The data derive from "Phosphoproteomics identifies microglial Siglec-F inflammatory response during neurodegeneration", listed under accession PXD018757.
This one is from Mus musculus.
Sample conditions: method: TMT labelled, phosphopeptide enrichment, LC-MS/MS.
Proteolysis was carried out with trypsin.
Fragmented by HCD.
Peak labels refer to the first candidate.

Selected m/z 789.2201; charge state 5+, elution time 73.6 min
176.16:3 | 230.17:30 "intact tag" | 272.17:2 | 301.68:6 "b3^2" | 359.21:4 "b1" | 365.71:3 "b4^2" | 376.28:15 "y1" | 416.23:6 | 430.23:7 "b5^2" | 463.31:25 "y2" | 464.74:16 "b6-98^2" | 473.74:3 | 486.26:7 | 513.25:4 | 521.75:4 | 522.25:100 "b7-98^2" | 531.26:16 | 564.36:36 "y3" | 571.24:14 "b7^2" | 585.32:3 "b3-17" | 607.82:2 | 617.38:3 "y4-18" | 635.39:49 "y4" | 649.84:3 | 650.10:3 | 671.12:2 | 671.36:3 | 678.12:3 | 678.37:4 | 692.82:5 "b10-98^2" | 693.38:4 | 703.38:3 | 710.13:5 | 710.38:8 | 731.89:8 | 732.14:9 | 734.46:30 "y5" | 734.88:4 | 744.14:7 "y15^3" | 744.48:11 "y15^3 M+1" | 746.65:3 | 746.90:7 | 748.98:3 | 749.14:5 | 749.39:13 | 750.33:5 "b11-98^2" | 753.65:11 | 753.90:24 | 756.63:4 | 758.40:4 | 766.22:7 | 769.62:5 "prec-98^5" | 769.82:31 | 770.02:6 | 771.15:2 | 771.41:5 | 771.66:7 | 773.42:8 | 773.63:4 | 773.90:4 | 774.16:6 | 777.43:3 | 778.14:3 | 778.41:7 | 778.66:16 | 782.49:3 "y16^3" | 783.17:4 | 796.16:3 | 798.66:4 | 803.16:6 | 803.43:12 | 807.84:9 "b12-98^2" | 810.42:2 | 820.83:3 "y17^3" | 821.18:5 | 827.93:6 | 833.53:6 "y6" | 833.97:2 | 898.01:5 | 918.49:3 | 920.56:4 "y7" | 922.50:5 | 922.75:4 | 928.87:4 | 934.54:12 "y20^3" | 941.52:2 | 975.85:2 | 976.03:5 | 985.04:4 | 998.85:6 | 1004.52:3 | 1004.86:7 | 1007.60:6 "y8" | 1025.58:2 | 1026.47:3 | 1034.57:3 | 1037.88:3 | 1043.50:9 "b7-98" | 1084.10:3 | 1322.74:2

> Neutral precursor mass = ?
3941.064 Da, which is the difference m/z − 1.00728 multiplied by 5.

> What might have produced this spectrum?
[+229.1629]-ESRQES[+79.9663]DPEDDDVK[+229.1629]K[+229.1629]PALQSSVVATSK[+229.1629] 0.99

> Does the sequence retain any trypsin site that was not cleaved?
The count is 2, after R3 and K14.